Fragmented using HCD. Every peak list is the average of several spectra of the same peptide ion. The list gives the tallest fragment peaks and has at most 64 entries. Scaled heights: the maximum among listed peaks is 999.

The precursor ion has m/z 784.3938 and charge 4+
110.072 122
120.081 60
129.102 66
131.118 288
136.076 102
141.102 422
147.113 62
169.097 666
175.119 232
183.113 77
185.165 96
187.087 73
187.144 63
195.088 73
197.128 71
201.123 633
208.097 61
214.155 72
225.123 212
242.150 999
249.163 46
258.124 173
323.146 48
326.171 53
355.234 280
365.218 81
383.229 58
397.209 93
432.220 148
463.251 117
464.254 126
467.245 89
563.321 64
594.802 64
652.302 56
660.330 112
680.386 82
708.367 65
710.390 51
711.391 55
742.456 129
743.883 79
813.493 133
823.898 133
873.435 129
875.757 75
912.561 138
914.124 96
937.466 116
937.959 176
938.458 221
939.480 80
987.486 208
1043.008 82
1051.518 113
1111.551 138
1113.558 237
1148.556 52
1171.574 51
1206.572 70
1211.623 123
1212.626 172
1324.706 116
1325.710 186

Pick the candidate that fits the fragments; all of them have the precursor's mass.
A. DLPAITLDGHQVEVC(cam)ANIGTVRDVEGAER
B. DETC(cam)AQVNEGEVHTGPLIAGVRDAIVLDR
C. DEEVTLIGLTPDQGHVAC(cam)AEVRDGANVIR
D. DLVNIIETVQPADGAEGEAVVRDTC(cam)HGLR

(A)
Matches among the b and y ions: 15 for A, 2 for B, 2 for C and 4 for D.

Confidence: very high
Fragment matches:
- y1, 175.119
- y4, 432.220
- y6, 660.330
- y11^2, 594.802
- y13^2, 708.367
- y14^2, 743.883
- y15^2, 823.898
- y16^2, 873.435
- y17^2, 937.959
- y18^2, 987.486
- y19^2, 1051.518
- y21^2, 1148.556
- y24^3, 875.757
- b3, 326.171
- b4, 397.209
- y4-NH3^2, 208.097
- y10-H2O, 1113.558
- y11-NH3, 1171.574
- y19-NH3^2, 1043.008
- a2, 201.123
- internal GHQ, 323.146
- internal PAIT, 383.229
- imm. H, 110.072
- y17^2 isotope, 938.458